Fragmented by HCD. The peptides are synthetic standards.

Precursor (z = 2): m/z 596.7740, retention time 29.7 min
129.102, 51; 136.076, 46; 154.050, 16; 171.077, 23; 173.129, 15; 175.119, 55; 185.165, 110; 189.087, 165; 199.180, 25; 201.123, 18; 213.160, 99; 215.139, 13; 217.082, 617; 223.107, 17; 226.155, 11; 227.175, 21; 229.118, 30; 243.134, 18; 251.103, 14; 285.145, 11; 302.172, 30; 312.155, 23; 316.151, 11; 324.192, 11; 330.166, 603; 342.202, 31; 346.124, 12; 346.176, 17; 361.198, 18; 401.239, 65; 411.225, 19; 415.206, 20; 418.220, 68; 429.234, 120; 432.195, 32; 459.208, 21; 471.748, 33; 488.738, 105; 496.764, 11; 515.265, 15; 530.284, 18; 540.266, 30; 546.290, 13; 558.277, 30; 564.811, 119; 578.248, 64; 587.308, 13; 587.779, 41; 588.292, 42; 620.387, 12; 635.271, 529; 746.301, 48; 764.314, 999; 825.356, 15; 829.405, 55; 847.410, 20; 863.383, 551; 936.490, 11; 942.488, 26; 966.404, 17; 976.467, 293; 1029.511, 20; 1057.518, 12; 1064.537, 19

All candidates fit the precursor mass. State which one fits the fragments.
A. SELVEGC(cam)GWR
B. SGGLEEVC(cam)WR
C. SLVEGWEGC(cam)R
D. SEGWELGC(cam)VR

Choice A, SELVEGC(cam)GWR.

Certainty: very strong
Assignments: 175.119 [y1+] | 185.165 [int. LV-CO] | 189.087 [a2+] | 201.123 [int. VE-CO] | 213.160 [int. LV] | 215.139 [int. EL-CO] | 217.082 [b2+] | 229.118 [int. VE] | 243.134 [int. EL] | 302.172 [a3+] | 312.155 [b3-H2O+] | 324.192 [int. ELV-H2O] | 330.166 [b3+] | 342.202 [int. ELV] | 361.198 [y2+] | 401.239 [a4+] | 411.225 [b4-H2O+] | 418.220 [y3+] | 429.234 [b4+] | 432.195 [y7++] | 488.738 [y8++] | 530.284 [a5+] | 540.266 [b5-H2O+] | 558.277 [b5+] | 578.248 [y4+] | 635.271 [y5+] | 746.301 [y6-H2O+] | 764.314 [y6+] | 863.383 [y7+] | 976.467 [y8+]